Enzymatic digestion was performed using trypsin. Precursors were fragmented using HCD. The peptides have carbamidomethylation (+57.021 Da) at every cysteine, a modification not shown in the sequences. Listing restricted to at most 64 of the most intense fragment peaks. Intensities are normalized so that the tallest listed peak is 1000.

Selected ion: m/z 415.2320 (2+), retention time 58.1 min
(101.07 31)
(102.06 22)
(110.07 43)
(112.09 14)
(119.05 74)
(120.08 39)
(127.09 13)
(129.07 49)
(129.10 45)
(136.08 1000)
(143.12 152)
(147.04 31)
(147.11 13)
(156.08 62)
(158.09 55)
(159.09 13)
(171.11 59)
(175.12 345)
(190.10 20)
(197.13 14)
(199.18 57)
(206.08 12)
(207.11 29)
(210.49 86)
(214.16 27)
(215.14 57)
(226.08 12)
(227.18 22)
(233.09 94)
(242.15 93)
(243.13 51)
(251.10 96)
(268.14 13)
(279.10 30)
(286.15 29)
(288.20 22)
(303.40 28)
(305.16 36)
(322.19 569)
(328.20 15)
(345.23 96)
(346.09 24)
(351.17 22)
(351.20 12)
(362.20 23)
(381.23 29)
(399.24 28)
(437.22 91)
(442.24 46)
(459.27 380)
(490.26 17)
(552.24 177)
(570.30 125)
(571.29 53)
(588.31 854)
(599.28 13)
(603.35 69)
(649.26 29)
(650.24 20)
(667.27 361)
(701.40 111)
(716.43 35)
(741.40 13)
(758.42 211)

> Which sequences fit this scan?
AGIENGLR - secure

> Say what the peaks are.
101.07 = a2, 102.06 = imm(E), 112.09 = imm(R-NH3), 129.07 = b2, 143.12 = int GI-CO, 158.09 = y1-NH3, 171.11 = int GI, 175.12 = y1, 214.16 = a3, 215.14 = int IE-CO, 242.15 = b3, 243.13 = int IE, 288.20 = y2, 328.20 = y3-NH3, 345.23 = y3, 351.20 = y6^2+, 442.24 = y4-NH3, 459.27 = y4, 570.30 = y5-H2O, 571.29 = y5-NH3, 588.31 = y5, 701.40 = y6, 741.40 = y7-NH3, 758.42 = y7

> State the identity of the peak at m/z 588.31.
Ion y5 is the peak at m/z 588.31: the last 5 residues (ENGLR), charge 1+.

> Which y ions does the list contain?
y1, y2, y3, y4, y5, y6 and y7.